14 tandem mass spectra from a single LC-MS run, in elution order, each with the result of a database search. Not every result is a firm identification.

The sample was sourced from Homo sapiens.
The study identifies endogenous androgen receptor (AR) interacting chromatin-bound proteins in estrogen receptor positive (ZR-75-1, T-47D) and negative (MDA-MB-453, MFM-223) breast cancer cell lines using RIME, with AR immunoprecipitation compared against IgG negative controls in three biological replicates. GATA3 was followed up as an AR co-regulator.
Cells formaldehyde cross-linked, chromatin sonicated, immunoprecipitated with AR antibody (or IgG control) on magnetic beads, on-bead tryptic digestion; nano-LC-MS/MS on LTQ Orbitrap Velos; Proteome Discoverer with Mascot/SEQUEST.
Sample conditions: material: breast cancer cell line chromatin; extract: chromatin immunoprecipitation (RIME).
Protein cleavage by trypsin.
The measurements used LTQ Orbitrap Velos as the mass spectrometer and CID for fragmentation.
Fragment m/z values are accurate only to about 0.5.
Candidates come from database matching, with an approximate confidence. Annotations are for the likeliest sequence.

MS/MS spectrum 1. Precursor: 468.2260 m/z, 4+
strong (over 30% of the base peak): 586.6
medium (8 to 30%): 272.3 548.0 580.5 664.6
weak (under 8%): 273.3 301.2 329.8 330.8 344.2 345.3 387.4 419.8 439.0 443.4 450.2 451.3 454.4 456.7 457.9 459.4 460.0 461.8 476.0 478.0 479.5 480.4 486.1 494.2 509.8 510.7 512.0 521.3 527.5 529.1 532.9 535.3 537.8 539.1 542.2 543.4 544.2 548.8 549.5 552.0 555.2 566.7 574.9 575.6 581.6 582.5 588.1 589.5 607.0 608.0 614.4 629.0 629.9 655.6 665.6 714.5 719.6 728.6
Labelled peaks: 272.3 (b5^2), 301.2 (y3), 543.4 (b5), 548.0 (y15^3), 549.5 (b10^2), 580.5 (y10^2), 586.6 (y16^3), 607.0 (b11^2), 629.0 (y11^2), 664.6 (y12^2)
Proposed sequence: LN(deam)DAQAPKEEDNN(deam)KPGK
Conf.: possible, 45%
Other candidates: LN(deam)DAQAPKEEDN(deam)NKPGK (unlikely, 35%); LNDAQ(deam)APKEEDNN(deam)KPGK (unlikely, 10%); LNDAQ(deam)APKEEDN(deam)NKPGK (unlikely, 5%)
These differ only in where the modification sits.
Protein match: Immunoglobulin G-binding protein A (spa, P38507)
Position in protein: 320-336
Protein's organism: Staphylococcus aureus

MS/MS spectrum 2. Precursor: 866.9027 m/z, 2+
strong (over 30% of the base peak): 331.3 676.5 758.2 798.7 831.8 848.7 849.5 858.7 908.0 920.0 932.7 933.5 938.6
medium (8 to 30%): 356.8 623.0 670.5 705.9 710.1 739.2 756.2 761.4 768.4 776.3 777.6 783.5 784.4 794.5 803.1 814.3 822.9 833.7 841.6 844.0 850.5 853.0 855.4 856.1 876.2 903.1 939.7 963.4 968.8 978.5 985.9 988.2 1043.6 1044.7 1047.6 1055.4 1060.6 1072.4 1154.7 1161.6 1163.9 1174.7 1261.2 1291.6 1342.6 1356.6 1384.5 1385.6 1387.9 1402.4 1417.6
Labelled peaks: 331.3 (y3), 783.5 (b8-18), 784.4 (b8-17), 831.8 (y16^2), 932.7 (y9), 1043.6 (y10-17), 1044.7 (y10-17+i), 1060.6 (y10), 1072.4 (b11), 1161.6 (y11)
Proposed sequence: ADGNS(fo)VTQGVDTTQPSK
Conf.: unlikely, 30%

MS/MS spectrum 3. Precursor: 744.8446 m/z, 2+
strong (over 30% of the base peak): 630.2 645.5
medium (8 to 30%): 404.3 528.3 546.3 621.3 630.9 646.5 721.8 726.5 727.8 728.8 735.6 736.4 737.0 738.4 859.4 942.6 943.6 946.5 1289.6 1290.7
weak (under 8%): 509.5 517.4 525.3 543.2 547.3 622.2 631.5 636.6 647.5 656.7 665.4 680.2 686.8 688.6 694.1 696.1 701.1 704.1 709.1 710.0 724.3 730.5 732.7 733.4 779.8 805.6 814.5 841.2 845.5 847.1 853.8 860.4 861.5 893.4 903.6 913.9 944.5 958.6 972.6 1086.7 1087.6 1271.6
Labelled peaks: 404.3 (y4), 517.4 (y5), 525.3 (b5-18), 543.2 (b5), 630.2 (y12^2 or a6), 730.5 (y7), 735.6 (p-18^2), 814.5 (y8-17), 946.5 (y9), 1271.6 (b12)
Proposed sequence: DDPSQS(fo)TNVLGEAK
Conf.: unlikely, 35%
Other candidates: DDPSQST(fo)NVLGEAK (unlikely, 5%)
These differ only in where the modification sits.

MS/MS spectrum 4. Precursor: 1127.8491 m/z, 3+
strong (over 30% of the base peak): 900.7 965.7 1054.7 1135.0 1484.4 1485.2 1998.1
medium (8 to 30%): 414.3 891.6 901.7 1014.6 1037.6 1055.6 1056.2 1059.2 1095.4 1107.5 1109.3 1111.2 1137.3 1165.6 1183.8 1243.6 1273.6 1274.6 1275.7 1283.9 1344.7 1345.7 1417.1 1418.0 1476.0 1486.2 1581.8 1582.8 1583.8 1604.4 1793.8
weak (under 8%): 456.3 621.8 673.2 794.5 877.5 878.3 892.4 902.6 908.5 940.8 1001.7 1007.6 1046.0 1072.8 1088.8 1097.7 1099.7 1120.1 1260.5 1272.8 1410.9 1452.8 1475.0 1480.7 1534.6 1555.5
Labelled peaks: 414.3 (b5), 673.2 (y13^2), 878.3 (y8), 900.7 (y17^2), 965.7 (y18^2), 1037.6 (b11), 1054.7 (b21^2), 1109.3 (y21^2), 1165.6 (b12), 1243.6 (b25-18^2), 1274.6 (y12), 1275.7 (y12+i), 1417.1 (b28^2), 1476.0 (y28-18^2), 1484.4 (y28^2), 1581.8 (b16), 1582.8 (b16+i), 1604.4 (b32^2)
Proposed sequence: AAEAAPPTQEAQGETEPTEQAPDALEQ(deam)AADTSR
Conf.: possible, 55%
Other candidates: AAEAAPPTQEAQGETEPTEQAPDALEQAADTSR with an M+1 precursor (unlikely, 20%); AAEAAPPTQEAQGETEPTEQ(deam)APDALEQAADTSR (unlikely, 10%)
Protein match: Cell cycle and apoptosis regulator protein 2 (CCAR2, Q8N163)
Position in protein: 447-479
Protein's organism: Homo sapiens

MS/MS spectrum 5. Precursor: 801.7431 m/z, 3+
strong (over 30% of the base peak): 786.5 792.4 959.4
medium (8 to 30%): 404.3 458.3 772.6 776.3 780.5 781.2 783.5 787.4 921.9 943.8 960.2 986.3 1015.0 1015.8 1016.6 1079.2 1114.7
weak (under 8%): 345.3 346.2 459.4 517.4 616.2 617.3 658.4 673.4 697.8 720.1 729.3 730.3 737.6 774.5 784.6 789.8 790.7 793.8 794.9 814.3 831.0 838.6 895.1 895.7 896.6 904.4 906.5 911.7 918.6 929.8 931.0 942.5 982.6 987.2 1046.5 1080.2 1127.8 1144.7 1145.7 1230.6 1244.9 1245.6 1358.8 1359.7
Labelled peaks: none made
Proposed sequence: no confident match

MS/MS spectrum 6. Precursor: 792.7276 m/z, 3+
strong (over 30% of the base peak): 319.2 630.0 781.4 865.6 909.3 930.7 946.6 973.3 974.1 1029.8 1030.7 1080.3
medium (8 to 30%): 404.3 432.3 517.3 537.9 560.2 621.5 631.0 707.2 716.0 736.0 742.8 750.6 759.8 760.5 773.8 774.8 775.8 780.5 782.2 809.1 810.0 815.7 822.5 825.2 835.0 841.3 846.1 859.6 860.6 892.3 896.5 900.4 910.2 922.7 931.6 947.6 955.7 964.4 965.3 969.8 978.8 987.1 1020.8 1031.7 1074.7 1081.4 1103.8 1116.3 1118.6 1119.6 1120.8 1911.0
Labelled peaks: 319.2 (b3), 404.3 (y4), 432.3 (b4), 517.3 (y5), 537.9 (y10^2), 560.2 (b5 or b10^2), 630.0 (y12^2), 707.2 (b13-18^2), 716.0 (b13^2), 736.0 (y20^3 or y14-18^2), 750.6 (b14-18^2), 759.8 (b14^2), 760.5 (b7), 809.1 (y15^2), 859.6 (y8), 865.6 (y16^2), 909.3 (y17^2), 930.7 (b17^2), 946.6 (y9), 947.6 (y9+i), 973.3 (y18^2), 987.1 (b18^2), 1029.8 (y19^2), 1074.7 (y10), 1080.3 (b20^2), 1118.6 (b10), 1119.6 (b10+i)
Proposed sequence: NGFIQSLKDDPSQST(fo)NVLGEAK
Conf.: likely, 75%
Other candidates: NGFIQSLKDDPSQS(fo)TNVLGEAK (unlikely, 5%)
These differ only in where the modification sits.

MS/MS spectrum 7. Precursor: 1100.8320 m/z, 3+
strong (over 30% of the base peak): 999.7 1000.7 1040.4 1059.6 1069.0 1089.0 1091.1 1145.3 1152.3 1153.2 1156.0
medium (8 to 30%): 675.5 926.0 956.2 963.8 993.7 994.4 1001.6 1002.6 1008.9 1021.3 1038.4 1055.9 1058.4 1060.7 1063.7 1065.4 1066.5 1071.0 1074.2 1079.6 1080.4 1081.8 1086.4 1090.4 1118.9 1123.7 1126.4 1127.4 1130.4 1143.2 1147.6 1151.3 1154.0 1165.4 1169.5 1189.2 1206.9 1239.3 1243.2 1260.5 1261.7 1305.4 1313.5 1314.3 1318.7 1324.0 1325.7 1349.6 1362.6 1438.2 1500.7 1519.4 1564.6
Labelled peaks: 675.5 (y5), 963.8 (b16^2 or y15^2), 999.7 (y16^2), 1147.6 (y9), 1151.3 (b19^2), 1313.5 (y21^2 or b22^2), 1500.7 (y24^2)
Proposed sequence: ADNNFNKEQQNAFYEILNM(ox)PN(deam)LNEEQR
Conf.: unlikely, 15%
Other candidates: ADNN(deam)FNKEQQNAFYEILNM(ox)PNLNEEQR (unlikely, 5%); ADNNFN(deam)KEQQNAFYEILNM(ox)PNLNEEQR (unlikely, 5%)
These differ only in where the modification sits.

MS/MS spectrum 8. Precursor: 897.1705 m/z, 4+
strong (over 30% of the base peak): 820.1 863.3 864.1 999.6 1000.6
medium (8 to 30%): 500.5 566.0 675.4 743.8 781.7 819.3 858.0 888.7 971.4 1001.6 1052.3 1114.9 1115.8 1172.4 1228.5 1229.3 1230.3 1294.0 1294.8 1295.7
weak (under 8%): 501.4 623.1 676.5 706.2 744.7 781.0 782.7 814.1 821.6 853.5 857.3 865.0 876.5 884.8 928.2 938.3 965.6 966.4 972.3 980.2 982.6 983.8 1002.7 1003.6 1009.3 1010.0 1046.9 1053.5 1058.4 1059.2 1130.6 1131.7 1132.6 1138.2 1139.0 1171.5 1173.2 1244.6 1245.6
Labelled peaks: none made
Proposed sequence: unassigned

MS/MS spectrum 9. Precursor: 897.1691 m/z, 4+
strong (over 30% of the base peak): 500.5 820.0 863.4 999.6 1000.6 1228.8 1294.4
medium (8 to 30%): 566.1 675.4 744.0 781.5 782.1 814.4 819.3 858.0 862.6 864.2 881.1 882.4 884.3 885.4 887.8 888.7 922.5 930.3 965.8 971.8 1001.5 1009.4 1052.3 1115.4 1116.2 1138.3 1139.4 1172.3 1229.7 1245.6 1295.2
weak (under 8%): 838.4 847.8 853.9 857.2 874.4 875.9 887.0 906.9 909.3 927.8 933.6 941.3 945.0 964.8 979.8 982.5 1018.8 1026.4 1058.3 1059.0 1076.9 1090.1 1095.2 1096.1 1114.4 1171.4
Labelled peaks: 500.5 (y8^2), 675.4 (y5), 838.4 (b15^2), 863.4 (b22^3), 882.4 (y14^2), 999.6 (y8), 1000.6 (y8+i), 1009.4 (b26^3), 1052.3 (b27^3), 1058.3 (b18^2), 1171.4 (b20^2), 1172.3 (y29^3), 1228.8 (b21^2), 1245.6 (y10), 1294.4 (b22^2)
Proposed sequence: ADAQQN(deam)KFNKDQQSAFYEILN(deam)MPNLNEEQR
Conf.: unlikely, 20%
Other candidates: ADAQ(deam)QNKFNKDQQSAFYEILN(deam)MPNLNEEQR (unlikely, 15%); ADAQQ(deam)NKFNKDQQSAFYEILN(deam)MPNLNEEQR (unlikely, 15%); ADAQQNKFN(deam)KDQQSAFYEILN(deam)MPNLNEEQR (unlikely, 15%)
These differ only in where the modification sits.

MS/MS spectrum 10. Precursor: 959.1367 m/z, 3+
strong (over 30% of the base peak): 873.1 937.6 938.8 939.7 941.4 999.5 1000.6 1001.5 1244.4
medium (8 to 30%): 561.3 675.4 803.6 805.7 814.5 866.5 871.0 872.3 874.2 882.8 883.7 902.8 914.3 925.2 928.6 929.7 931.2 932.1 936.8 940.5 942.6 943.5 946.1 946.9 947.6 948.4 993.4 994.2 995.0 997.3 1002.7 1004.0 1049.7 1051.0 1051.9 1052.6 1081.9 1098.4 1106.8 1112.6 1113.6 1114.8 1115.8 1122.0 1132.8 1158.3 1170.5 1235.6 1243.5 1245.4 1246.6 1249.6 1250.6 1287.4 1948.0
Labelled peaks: 561.3 (y4), 675.4 (y5), 872.3 (y21^3 or b7-18), 882.8 (b14^2), 938.8 (b15^2), 993.4 (y16^2), 999.5 (y8), 1112.6 (y9), 1158.3 (b19^2), 1243.5 (y20^2 or a10), 1249.6 (y10), 1287.4 (b21^2)
Proposed sequence: FNKEQQN(deam)AFYEILHLPNLNEEQR
Conf.: possible, 40%
Other candidates: FNKEQ(deam)QNAFYEILHLPNLNEEQR (unlikely, 10%); FNKEQQNAFYEILHLPN(deam)LNEEQR (unlikely, 10%); FN(deam)KEQQNAFYEILHLPNLNEEQR (unlikely, 5%)
These differ only in where the modification sits.

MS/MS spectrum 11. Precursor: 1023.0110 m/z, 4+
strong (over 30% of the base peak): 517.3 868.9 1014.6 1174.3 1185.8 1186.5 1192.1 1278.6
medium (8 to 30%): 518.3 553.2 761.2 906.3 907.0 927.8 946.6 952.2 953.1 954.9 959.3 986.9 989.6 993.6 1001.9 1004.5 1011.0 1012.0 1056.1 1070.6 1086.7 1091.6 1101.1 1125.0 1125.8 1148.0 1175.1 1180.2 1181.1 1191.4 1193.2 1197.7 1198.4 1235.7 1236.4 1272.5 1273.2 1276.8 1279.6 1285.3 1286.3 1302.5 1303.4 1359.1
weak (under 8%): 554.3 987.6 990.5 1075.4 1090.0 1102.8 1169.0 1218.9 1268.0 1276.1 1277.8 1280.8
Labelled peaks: 517.3 (y5), 518.3 (y5+i), 553.2 (b5-18), 868.9 (y23^3), 906.3 (y24^3 or b15^2), 1075.4 (y10), 1090.0 (y19^2), 1276.1 (b21-18^2), 1285.3 (b21^2), 1286.3 (b33^3), 1302.5 (y23^2), 1359.1 (y24^2)
Proposed sequence: EQQNAFYEILHLPNLTEEQRN(deam)GFIQSLKDDPSVSK
Conf.: possible, 55%
Other candidates: EQQNAFYEILHLPN(deam)LTEEQRNGFIQSLKDDPSVSK (unlikely, 10%); EQQNAFYEILHLPNLTEEQRNGFIQ(deam)SLKDDPSVSK (unlikely, 5%); EQQNAFYEILHLPNLTEEQ(deam)RNGFIQSLKDDPSVSK (unlikely, 5%)
These differ only in where the modification sits.

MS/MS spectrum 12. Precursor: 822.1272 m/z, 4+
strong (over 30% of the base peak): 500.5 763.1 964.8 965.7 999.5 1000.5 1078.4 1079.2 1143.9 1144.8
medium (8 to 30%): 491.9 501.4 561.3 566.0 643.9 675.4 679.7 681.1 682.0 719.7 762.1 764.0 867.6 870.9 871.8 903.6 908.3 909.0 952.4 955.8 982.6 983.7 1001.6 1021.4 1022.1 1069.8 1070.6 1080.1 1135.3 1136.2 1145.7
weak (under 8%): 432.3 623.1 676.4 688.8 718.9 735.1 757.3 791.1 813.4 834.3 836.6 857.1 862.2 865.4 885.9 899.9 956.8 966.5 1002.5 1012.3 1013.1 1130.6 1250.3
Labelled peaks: 432.3 (y3), 500.5 (y8^2), 561.3 (y4), 566.0 (y9^2), 623.1 (y10^2), 675.4 (y5), 688.8 (b12^2), 870.9 (y21^3), 908.3 (b15^2), 955.8 (y15^2 or b16-18^2), 964.8 (b16^2), 999.5 (y8), 1000.5 (y8+i), 1021.4 (b17^2), 1078.4 (b18^2), 1130.6 (y9), 1143.9 (b19^2)
Proposed sequence: ADNNFNKEQQ(deam)N(deam)AFYEILNMPNLNEEQR
Conf.: unlikely, 10%
Other candidates: ADNNFNKEQ(deam)QN(deam)AFYEILNMPNLNEEQR (unlikely, 10%); ADN(deam)NFNKEQQN(deam)AFYEILNMPNLNEEQR (unlikely, 5%); ADNN(deam)FNKEQQN(deam)AFYEILNMPNLNEEQR (unlikely, 5%)
These differ only in where the modification sits.

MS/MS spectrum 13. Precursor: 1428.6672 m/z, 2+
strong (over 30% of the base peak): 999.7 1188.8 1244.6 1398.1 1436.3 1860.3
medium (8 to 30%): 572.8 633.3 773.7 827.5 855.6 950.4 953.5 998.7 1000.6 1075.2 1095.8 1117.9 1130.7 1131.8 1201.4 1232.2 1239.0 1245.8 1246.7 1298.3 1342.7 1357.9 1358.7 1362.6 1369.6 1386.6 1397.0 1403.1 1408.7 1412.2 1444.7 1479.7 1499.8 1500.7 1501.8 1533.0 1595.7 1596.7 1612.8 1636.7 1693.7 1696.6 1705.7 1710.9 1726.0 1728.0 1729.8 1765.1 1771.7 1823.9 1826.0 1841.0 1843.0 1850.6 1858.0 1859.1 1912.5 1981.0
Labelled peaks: 633.3 (b5), 999.7 (y8), 1000.6 (y8+i), 1130.7 (y9), 1131.8 (y9+i), 1244.6 (y10), 1298.3 (y21^2), 1357.9 (y11), 1386.6 (b11), 1499.8 (b12), 1612.8 (b13), 1841.0 (b15-17), 1858.0 (b15), 1981.0 (y16)
Proposed sequence: FNKDQQS(fo)AFYEILNMPNLNEEQR
Conf.: unlikely, 35%

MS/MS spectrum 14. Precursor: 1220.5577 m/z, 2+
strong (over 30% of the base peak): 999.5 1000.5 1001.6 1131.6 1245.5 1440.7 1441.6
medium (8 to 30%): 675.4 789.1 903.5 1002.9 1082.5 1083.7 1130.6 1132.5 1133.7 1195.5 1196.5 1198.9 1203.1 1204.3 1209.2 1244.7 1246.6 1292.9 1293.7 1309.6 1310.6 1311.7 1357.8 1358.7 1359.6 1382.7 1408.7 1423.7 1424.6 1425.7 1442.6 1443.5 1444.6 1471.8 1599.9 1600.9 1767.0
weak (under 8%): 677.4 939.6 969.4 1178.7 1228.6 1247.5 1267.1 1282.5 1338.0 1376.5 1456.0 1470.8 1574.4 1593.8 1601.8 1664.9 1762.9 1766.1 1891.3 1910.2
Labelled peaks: 675.4 (y5), 677.4 (b6), 969.4 (b8), 999.5 (y8), 1082.5 (b9), 1130.6 (y9), 1178.7 (b10-17), 1195.5 (b10), 1196.5 (b10+i), 1228.6 (y10-17), 1245.5 (y10), 1246.6 (y10+i), 1282.5 (a11), 1310.6 (b11), 1311.7 (b11+i), 1358.7 (y11), 1359.6 (y11+i), 1423.7 (b12-18), 1424.6 (b12-17), 1425.7 (b12-17+i), 1471.8 (y12), 1600.9 (y13), 1601.8 (y13+i)
Proposed sequence: DQQSAFYEILN(deam)MPNLNEEQR
Conf.: likely, 70%
Other candidates: DQQSAFYEILNMPN(deam)LNEEQR (unlikely, 15%)
These differ only in where the modification sits.
Protein match: Immunoglobulin G-binding protein A (spa, P38507)
Position in protein: 103-122
Protein's organism: Staphylococcus aureus